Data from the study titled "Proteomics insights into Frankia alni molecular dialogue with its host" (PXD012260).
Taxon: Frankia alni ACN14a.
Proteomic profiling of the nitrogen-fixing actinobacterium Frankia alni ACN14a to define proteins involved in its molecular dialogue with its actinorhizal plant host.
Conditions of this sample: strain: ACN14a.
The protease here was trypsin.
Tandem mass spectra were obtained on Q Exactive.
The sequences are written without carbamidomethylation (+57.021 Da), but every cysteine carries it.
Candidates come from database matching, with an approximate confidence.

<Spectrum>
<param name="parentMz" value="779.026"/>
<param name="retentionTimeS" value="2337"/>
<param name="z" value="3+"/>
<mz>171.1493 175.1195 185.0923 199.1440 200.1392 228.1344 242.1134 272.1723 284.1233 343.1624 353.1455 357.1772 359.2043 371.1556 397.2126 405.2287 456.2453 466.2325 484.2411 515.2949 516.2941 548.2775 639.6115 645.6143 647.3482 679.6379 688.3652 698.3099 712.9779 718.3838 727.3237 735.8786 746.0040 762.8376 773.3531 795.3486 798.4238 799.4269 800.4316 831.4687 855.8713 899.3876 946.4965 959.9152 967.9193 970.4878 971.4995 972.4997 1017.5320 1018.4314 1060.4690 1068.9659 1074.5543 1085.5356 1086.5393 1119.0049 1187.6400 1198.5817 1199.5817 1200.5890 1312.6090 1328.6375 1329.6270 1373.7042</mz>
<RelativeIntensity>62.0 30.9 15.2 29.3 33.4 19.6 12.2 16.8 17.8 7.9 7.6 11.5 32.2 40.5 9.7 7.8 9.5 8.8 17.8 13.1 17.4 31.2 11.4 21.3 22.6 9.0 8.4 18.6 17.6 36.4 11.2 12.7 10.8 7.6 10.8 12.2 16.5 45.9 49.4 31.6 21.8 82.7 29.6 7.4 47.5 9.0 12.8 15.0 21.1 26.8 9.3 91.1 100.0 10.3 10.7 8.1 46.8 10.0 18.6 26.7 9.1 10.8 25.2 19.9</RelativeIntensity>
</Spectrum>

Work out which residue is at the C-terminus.
Arginine, i.e. R.

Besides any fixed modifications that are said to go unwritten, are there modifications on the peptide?
No.

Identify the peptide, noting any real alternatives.
* VVTTHSWEERWETCEMVR	99%

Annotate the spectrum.
1068.9659 (y16++) | 899.3876 (y13++) | 171.1493 (a2+) | 967.9193 (y14++) | 175.1195 (y1+) | 199.1440 (b2+) | 1018.4314 (y15++) | 855.8713 (y12++) | 698.3099 (y10++) | 712.9779 (y16+++) | 795.3486 (y6+) | 746.0040 (y17+++) | 773.3531 (parent-NH3+++) | 405.2287 (y3+) | 762.8376 (y11++)
Likely interfering peptide: SPGELGADIAVGSTQR [z=2] - 185.0923 (b2+) | 242.1134 (b3+) | 371.1556 (b4+) | 484.2411 (b5+) | 548.2775 (y5+) | 647.3482 (y6+) | 718.3838 (y7+) | 727.3237 (b8+) | 831.4687 (y8+) | 946.4965 (y9+) | 1017.5320 (y10+) | 1074.5543 (y11+) | 1187.6400 (y12+) | 1373.7042 (y14+)